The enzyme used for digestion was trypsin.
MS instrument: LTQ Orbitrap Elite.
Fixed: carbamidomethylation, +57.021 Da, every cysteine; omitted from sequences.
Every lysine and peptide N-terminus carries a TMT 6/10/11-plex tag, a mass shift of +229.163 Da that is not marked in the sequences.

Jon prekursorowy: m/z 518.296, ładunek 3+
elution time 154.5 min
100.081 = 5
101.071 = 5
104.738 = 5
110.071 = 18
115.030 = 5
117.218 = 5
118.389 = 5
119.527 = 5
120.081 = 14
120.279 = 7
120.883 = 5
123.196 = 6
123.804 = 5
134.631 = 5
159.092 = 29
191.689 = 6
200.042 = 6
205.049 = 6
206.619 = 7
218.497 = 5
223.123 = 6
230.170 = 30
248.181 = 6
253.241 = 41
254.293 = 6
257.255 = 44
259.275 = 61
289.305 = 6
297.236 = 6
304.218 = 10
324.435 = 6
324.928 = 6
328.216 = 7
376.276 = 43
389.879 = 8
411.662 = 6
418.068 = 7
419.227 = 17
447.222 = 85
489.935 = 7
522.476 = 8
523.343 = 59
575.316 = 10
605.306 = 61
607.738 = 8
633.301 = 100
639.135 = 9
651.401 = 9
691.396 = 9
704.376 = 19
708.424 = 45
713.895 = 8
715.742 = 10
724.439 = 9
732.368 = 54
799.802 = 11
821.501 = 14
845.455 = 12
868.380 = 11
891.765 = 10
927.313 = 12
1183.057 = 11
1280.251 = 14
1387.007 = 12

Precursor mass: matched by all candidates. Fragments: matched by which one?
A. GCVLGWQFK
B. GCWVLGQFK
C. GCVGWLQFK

Best fit: B
Matched b and y fragment ions: 4 for A, 9 for B and 4 for C.

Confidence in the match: 0.99
Explained peaks:
- 633.301: b3+
- 447.222: b2+
- 605.306: a3+
- 523.343: y2+
- 732.368: b4+
- 708.424: y4+
- 376.276: y1+
- 230.170: tag ion
- 159.092: imm(W)
- 704.376: a4+
- 419.227: a2+
- 120.081: imm(F)
- 821.501: y5+
- 845.455: b5+
- 691.396: y4-NH3+
- 651.401: y3+
- 101.071: imm(Q)